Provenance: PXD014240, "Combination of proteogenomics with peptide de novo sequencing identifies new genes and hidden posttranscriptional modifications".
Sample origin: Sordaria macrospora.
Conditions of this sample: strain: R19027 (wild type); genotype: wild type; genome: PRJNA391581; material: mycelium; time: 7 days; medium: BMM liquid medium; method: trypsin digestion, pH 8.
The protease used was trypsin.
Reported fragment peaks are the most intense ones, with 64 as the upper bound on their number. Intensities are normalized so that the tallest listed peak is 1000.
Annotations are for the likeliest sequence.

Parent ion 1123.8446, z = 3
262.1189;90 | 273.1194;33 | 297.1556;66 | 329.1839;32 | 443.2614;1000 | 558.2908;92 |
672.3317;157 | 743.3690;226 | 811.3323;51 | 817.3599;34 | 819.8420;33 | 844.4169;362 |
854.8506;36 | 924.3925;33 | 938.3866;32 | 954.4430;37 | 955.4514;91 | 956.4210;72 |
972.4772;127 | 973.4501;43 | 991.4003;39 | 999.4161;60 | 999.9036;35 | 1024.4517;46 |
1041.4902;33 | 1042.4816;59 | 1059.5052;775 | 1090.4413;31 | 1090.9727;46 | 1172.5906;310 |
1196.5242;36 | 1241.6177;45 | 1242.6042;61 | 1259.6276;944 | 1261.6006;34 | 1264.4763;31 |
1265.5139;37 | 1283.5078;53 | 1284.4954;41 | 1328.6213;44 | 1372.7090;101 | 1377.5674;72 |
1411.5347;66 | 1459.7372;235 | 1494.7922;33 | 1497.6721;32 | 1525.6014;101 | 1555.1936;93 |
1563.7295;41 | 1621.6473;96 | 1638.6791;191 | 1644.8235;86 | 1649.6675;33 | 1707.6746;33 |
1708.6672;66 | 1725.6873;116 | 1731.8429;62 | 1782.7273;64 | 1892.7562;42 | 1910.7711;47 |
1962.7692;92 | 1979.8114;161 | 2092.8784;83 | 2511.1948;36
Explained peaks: 443.2614 (y4), 558.2908 (y5), 672.3317 (y6), 743.3690 (y7), 844.4169 (y8), 972.4772 (y9), 1059.5052 (y10), 1172.5906 (y11), 1259.6276 (y12), 1372.7090 (y13), 1459.7372 (y14), 1644.8235 (y16), 1731.8429 (y17), 2511.1948 (y24), 262.1189 (b2), 1283.5078 (b13), 1411.5347 (b14), 1525.6014 (b15), 1638.6791 (b16), 819.8420 (b16²⁺), 1782.7273 (b18), 1910.7711 (b19), 999.4161 (b20²⁺), 329.1839 (y3-NH3), 955.4514 (y9-NH3), 1041.4902 (y10-H2O), 1042.4816 (y10-NH3), 1241.6177 (y12-H2O), 1242.6042 (y12-NH3), 1621.6473 (b16-NH3), 811.3323 (b16-NH3²⁺), 1708.6672 (b17-NH3), 854.8506 (b17-NH3²⁺), 1979.8114 (b20-H2O), 2092.8784 (b21-H2O), 1090.9727 (b22-NH3²⁺), 273.1194 (internal SGQ), 297.1556 (internal PQA)
Call: NFDN[Ammonia-loss]GPSGSTEGHQNLSGQSISLSQTANDPQAK
Confidence: 55%
Other contenders: NFDNGPSGSTEGHQN[Ammonia-loss]LSGQSISLSQTANDPQAK - 5%
Measured neutral mass: 3368.512 Da